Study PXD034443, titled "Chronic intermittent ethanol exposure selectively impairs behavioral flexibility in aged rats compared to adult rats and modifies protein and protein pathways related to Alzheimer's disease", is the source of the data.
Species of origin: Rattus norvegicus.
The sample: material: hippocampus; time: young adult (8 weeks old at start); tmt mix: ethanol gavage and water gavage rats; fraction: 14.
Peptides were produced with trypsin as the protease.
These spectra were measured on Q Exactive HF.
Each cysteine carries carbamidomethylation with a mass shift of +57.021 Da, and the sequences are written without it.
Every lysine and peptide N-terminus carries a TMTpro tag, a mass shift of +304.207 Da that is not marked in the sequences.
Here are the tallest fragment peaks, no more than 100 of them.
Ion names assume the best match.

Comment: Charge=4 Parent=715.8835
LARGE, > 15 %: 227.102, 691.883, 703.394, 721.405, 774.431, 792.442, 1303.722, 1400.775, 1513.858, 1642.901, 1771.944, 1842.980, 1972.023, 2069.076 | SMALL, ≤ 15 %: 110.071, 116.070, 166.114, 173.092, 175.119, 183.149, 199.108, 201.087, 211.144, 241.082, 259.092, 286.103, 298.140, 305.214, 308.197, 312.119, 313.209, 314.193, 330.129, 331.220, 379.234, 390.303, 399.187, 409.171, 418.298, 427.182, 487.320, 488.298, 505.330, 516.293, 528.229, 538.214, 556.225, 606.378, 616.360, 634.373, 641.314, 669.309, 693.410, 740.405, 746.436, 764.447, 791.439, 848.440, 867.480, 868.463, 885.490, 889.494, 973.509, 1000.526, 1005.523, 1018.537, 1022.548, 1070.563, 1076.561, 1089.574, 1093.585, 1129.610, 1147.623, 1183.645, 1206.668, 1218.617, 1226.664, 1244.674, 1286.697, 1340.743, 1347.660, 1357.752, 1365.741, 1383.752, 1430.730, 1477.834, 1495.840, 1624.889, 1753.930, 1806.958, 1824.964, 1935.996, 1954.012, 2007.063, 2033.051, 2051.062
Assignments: 175.119 [y(1) +R], 331.220 [y(2) +R], 166.114 [y(2)²⁺], 885.490 [y(8)], 1022.548 [y(9) +H], 1093.585 [y(10) +A], 1206.668 [y(11) +I], 1303.722 [y(12) +P], 1400.775 [y(13) +P], 1513.858 [y(14) +L], 1642.901 [y(15) +E], 1771.944 [y(16) +E], 1842.980 [y(17) +A], 1972.023 [y(18) +E], 2069.076 [y(19) +P], 1070.563 [y(20)²⁺ +A], 418.298 [b(1) +I], 505.330 [b(2) +S], 634.373 [b(3) +E], 721.405 [b(4) +S], 792.442 [b(5) +A], 889.494 [b(6) +P], 1018.537 [b(7) +E], 1089.574 [b(8) +A], 1218.617 [b(9) +E], 1347.660 [b(10) +E], 2033.051 [b(17)], 313.209 [y(2)-H2O], 314.193 [y(2)-NH3], 740.405 [y(6)-NH3], 867.480 [y(8)-H2O], 868.463 [y(8)-NH3], 1005.523 [y(9)-NH3], 1076.561 [y(10)-NH3], 1286.697 [y(12)-NH3], 1383.752 [y(13)-NH3], 691.883 [y(13)-H2O²⁺], 1495.840 [y(14)-H2O], 1624.889 [y(15)-H2O], 1753.930 [y(16)-H2O], 1824.964 [y(17)-H2O], 1954.012 [y(18)-H2O], 2051.062 [y(19)-H2O], 487.320 [b(2)-H2O], 616.360 [b(3)-H2O], 703.394 [b(4)-H2O], 774.431 [b(5)-H2O], 1000.526 [b(7)-H2O], 390.303 [a(1)], 606.378 [a(3)], 693.410 [a(4)], 764.447 [a(5)], 173.092 [internal EA-CO], 183.149 [internal LP-CO], 199.108 [internal PE-CO], 201.087 [internal EA], 211.144 [internal LP], 227.102 [internal PE], 241.082 [internal EE-H2O], 259.092 [internal EE], 298.140 [internal APE], 308.197 [internal LPP], 312.119 [internal EAE-H2O], 330.129 [internal EAE], 379.234 [internal PPIA], 427.182 [internal PEAE], 516.293 [internal PPIAH], 556.225 [internal PEAEE], 669.309 [internal PEAEEL], 110.071 [Imm-H], 305.214 [whole tag]
Best hit: ISESAPEAEELPPIAHGAPITDRR - near certain, 99%
Modified residues: only the fixed ones
Calculated monoisotopic mass: 2859.5051 Da
Mass error: -0.1 ppm
Backbone bonds with an ion: 19 of 23
Protein match: Protein IMPACT (Impact, Q5GFD9)
Protein's organism: Rattus norvegicus
Observed mass: 2859.505 Da
Order not fixed by the main ion series: A18-D22